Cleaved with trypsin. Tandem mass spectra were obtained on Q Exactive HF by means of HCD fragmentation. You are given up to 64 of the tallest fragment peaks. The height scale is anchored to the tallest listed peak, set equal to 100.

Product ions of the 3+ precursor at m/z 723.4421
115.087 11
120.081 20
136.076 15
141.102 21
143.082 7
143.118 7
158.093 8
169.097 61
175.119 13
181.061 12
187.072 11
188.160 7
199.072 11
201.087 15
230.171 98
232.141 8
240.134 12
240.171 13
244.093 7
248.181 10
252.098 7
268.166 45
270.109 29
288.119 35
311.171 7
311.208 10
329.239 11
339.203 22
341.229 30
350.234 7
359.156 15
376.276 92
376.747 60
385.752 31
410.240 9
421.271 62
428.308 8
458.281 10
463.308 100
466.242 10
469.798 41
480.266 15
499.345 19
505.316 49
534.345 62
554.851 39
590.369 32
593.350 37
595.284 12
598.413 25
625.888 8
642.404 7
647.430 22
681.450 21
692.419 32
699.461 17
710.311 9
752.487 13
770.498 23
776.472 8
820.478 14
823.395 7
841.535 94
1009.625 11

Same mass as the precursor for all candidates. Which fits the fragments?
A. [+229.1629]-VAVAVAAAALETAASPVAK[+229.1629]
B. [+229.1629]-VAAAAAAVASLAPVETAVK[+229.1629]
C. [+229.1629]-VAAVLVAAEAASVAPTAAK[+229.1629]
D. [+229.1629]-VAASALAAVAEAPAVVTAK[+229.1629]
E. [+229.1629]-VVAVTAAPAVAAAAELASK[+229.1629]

Candidate E, [+229.1629]-VVAVTAAPAVAAAAELASK[+229.1629]. Matched b and y ion counts: 3 for A, 4 for B, 2 for C, 4 for D and 13 for E.

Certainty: 99%
Assigned peaks: 230.171: intact tag | 240.134: internal-AAP | 268.166: internal-PAV | 311.171: internal-AAPA | 329.239: b1 | 339.203: internal-APAV | 376.276: y1 | 410.240: internal-PAVAA | 428.308: b2 | 463.308: y2 | 499.345: b3 | 534.345: y3 | 598.413: b4 | 647.430: y4 | 681.450: b5-H2O | 699.461: b5 | 752.487: b6-H2O | 770.498: b6 | 776.472: y5 | 841.535: b7 | 1009.625: b9
Another precursor seems to contribute: [+229.1629]-SYLVQGGEAVIIDEFSGR, charge 3, m/z 723.72; its peaks: 175.119: y1 | 232.141: y2 | 466.242: y4 | 480.266: b2 | 593.350: b3 | 595.284: y5 | 692.419: b4 | 710.311: y6 | 820.478: b5 | 823.395: y7